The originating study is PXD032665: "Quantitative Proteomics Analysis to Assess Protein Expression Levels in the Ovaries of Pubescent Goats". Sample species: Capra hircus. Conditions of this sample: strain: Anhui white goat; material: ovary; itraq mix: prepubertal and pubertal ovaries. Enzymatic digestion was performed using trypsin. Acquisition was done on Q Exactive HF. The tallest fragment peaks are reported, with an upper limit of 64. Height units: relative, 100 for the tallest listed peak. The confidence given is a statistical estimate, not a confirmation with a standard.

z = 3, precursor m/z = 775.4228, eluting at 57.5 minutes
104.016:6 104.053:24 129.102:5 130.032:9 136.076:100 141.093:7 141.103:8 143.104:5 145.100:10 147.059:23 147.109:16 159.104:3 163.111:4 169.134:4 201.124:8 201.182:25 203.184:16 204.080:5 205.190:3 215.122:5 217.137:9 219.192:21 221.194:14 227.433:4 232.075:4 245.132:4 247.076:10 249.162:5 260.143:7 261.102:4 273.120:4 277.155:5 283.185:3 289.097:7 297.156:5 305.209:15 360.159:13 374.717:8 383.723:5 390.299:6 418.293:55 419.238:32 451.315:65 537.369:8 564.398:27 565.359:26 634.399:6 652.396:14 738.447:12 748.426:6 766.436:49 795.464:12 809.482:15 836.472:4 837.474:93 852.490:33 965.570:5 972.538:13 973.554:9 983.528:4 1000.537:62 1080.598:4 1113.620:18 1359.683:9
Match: (+304.21)-LFSNAYLMDLGGC(+71.04)IK(+304.21) (confidence 90%)
Modified residues: an iTRAQ 8-plex tag on the N-terminus, propionamide on C13 and an iTRAQ 8-plex tag on K15
Calculated mass: 2323.2530 Da
Bonds covered: 14 of 14
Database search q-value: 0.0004
Measured neutral mass: 2323.247 Da
Peaks accounted for: 451.315 -> y1; 564.398 -> y2; 738.447 -> y3; 795.464 -> y4; 852.490 -> y5; 965.570 -> y6; 1080.598 -> y7; 418.293 -> b1; 565.359 -> b2; 652.396 -> b3; 766.436 -> b4; 837.474 -> b5; 1000.537 -> b6; 1113.620 -> b7; 1359.683 -> b9; 748.426 -> b4-18; 390.299 -> a1; 537.369 -> a2; 809.482 -> a5; 972.538 -> a6; 204.080 -> internal GC(+71.04)-28; 217.137 -> internal LM-28; 232.075 -> internal GC(+71.04); 245.132 -> internal LM; 247.076 -> internal MD; 273.120 -> internal SNA; 277.155 -> internal YL; 289.097 -> internal GGC(+71.04); 360.159 -> internal LMD; 104.053 -> immonium M; 136.076 -> immonium Y; 305.209 -> whole tag